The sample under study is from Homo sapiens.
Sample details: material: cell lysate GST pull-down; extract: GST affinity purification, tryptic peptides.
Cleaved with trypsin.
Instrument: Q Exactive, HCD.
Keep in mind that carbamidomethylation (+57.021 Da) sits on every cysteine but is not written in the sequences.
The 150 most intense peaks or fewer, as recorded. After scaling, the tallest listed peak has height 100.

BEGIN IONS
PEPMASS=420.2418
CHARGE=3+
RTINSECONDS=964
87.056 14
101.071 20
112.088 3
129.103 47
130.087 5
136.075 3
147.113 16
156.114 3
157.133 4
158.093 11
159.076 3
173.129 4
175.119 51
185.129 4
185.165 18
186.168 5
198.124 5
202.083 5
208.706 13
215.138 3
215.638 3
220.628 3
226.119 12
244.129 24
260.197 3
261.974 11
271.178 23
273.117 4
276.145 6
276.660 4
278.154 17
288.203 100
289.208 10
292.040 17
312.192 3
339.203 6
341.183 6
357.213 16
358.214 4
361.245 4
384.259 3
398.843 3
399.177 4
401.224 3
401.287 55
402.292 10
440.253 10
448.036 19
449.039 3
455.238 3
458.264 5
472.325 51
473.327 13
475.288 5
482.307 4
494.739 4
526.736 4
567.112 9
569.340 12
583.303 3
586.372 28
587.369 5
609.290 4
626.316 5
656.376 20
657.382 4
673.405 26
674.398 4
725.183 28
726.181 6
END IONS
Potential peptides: {"N(deam)KITQSNAILR": "98%"}
Formula: C53H95N17O18
Theoretical neutral mass: 1257.7041 Da
Explained intensity: 64%
Bonds covered: 9 of 10
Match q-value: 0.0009
Protein match: Glutathione S-transferase Mu 3 (GSTM3, P21266)
Residues: 72-82
Organism: Homo sapiens
Observed mass: 1257.704 Da
Identified fragments: 87.056 (imm. N) | 101.071 (imm. Q) | 112.088 (imm. R-NH3) | 157.133 (internal-AI-CO) | 158.093 (y1-NH3) | 175.119 (y1) | 185.129 (internal-AI) | 202.083 (internal-SN) | 215.138 (internal-IT) | 220.628 (b4-H2O++) | 226.119 (b2-H2O) | 244.129 (b2) | 271.178 (y2-NH3) | 273.117 (internal-SNA) | 288.203 (y2) | 289.208 (y2 13C) | 339.203 (b3-H2O) | 357.213 (b3) | 358.214 (b3 13C) | 384.259 (y3-NH3) | 401.287 (y3) | 402.292 (y3 13C) | 440.253 (b4-H2O) | 458.264 (b4) | 472.325 (y4) | 473.327 (y4 13C) | 569.340 (y5-NH3) | 586.372 (y5) | 656.376 (y6-NH3) | 657.382 (y6-NH3 13C) | 673.405 (y6)